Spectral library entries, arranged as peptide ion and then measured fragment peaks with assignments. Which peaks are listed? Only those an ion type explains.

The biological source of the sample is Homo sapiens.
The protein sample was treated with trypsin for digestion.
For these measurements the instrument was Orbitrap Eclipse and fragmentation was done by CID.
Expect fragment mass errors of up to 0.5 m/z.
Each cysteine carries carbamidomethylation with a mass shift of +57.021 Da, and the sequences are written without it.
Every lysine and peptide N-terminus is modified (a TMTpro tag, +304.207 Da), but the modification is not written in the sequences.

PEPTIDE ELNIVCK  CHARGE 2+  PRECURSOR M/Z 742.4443
[434.25,241] [b_1]
[451.30,401] [y_1]
[547.36,168] [b_2]
[611.33,446] [y_2]
[661.39,269] [b_3]
[710.34,1000] [y_3]
[733.65,400] [prec-H2O 2+]
[774.50,347] [b_4]
[873.55,384] [b_5]
[937.54,260] [y_5]
[938.48,113] [y_5 isotope]
[1033.59,368] [b_6]
[1034.73,167] [b_6 isotope]
[1050.61,351] [y_6]
[1051.62,132] [y_6 isotope]
ID confidence: fairly high, 85%
Could also be: ELNLVCK (very low, 15%)

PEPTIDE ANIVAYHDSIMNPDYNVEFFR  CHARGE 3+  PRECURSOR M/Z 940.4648
[537.55,119] [b_7 2+]
[595.13,404] [b_8 2+]
[603.34,91] [b_3]
[638.57,478] [b_9 2+]
[686.15,683] [b_10-H2O 2+]
[695.14,356] [b_10 2+]
[702.47,122] [b_4]
[760.68,473] [b_11 2+]
[773.53,289] [b_5]
[774.56,123] [b_5 isotope]
[817.74,1000] [b_12 2+]
[923.71,162] [b_14 2+]
[974.54,208] [y_7]
[1111.93,91] [b_17 2+]
[1186.58,559] [y_9]
[1187.58,530] [y_9 isotope]
[1300.62,234] [y_10]
[1431.66,241] [y_11]
ID confidence: high, 99%

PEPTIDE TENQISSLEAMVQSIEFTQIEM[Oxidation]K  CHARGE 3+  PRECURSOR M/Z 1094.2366
[451.31,142] [y_1]
[598.39,199] [y_2]
[689.60,524] [b_10 2+]
[727.43,557] [y_3]
[728.44,153] [y_3 isotope]
[755.12,393] [b_11 2+]
[804.71,706] [b_12 2+]
[840.52,440] [y_4]
[841.55,212] [y_4 isotope]
[890.52,211] [b_5]
[903.26,350] [b_14-H2O 2+]
[912.21,201] [b_14 2+]
[959.76,524] [b_15-H2O 2+]
[968.56,264] [y_5]
[969.53,165] [y_5 isotope]
[1033.39,192] [b_16 2+]
[1069.64,270] [y_6]
[1070.61,155] [y_6 isotope]
[1177.65,155] [b_8]
[1216.72,277] [y_7]
[1217.72,175] [y_7 isotope]
[1278.00,1000] [b_20 2+]
[1306.74,176] [b_9]
[1307.72,131] [b_9 isotope]
[1345.74,279] [y_8]
[1346.74,241] [y_8 isotope]
[1377.77,218] [b_10]
[1378.76,146] [b_10 isotope]
[1508.80,237] [b_11]
[1509.75,156] [b_11 isotope]
[1607.88,188] [b_12]
[1608.87,231] [b_12 isotope]
ID confidence: high, 99%

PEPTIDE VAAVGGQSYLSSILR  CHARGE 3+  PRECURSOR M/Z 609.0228
[401.29,149] [y_3]
[444.36,154] [b_7 2+]
[478.85,372] [b_8-H2O 2+]
[487.75,402] [b_8 2+]
[488.40,422] [y_4]
[546.37,185] [b_3]
[560.39,1000] [b_9-H2O 2+]
[569.52,167] [b_9 2+]
[575.36,468] [y_5]
[576.23,136] [y_5 isotope]
[591.05,279] [y_11 2+]
[625.93,434] [b_10 2+]
[645.49,263] [b_4]
[669.54,559] [b_11 2+]
[688.50,564] [y_6]
[689.48,144] [y_6 isotope]
[703.93,198] [b_12-H2O 2+]
[760.66,452] [b_13-H2O 2+]
[826.13,462] [b_14 2+]
[851.56,356] [y_7]
[938.54,151] [y_8]
ID confidence: high, 99%